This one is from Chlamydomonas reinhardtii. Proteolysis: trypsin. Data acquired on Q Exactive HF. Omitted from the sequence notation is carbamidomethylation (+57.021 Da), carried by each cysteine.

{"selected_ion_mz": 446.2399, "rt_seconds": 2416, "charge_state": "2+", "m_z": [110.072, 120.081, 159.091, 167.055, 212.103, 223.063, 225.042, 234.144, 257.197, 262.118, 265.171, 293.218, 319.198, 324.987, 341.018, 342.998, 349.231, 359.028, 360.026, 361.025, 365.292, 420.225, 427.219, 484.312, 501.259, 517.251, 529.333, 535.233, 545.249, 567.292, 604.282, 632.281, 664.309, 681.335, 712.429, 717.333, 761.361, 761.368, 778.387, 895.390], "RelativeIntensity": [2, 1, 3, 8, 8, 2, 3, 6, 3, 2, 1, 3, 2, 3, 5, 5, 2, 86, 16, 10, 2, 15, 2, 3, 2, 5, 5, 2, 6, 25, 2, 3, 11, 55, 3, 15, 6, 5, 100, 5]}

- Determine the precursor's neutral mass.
  Mass (neutral) 890.465 Da, computed as (m/z − 1.00728) × 2.

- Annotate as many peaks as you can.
  234.144 = y2 +SK, 420.225 = y3 +W, 567.292 = y4 +F, 681.335 = y5 +N, 778.387 = y6 +P, 664.309 = y5-NH3, 761.361 = y6-NH3, 212.103 = PN internal, 262.118 = NF internal, 535.233 = NFWS internal, 545.249 = PNFW internal, 632.281 = PNFWS internal, 120.081 = F immonium, 159.091 = W immonium

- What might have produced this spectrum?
  #1 IPNFWSK	99%

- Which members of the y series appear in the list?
  y2, y3, y4, y5 and y6.

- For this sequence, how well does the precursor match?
  Computed m/z 446.2398, giving +0.2 ppm error.

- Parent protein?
  Uncharacterized protein (CHLRE_07g349350v5, A8IU42), residues 66 to 72.

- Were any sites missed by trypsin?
  Count: 0.